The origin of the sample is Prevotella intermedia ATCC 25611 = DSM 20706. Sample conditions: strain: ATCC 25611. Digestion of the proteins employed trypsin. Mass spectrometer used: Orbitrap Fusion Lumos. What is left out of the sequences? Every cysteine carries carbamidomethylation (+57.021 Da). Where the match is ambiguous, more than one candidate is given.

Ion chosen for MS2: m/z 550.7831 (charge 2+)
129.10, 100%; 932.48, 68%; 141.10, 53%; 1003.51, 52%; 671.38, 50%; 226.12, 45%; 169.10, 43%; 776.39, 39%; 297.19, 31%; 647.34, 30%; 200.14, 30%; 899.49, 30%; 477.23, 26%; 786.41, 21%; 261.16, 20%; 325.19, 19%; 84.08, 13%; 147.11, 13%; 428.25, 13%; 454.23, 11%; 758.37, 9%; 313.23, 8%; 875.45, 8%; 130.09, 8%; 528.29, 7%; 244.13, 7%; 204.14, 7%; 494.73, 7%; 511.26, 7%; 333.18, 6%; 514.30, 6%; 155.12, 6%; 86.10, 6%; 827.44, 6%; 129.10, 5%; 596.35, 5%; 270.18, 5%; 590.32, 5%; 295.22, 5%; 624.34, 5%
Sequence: PAGVEGISENK - 0.99
Modified residues: none | Mass error: +0.6 ppm | Matched intensity: 75% | Cleavages seen: 9 of 10 | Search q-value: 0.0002 | Order taken from the database: S8-E9
Identified fragments:
y1 147.11
y2 261.16
y4 477.23
y5 590.32
y6 647.34
y7 776.39
y8 875.45
y9 932.48
y10 1003.51
b2 169.10
b3 226.12
b4 325.19
b5 454.23
b6 511.26
b7 624.34
y1-H2O 129.10
y1-NH3 130.09
y2-NH3 244.13
y7-H2O 758.37
a2 141.10
a4 297.19
a7 596.35
immonium K-NH3 84.08
immonium L/I 86.10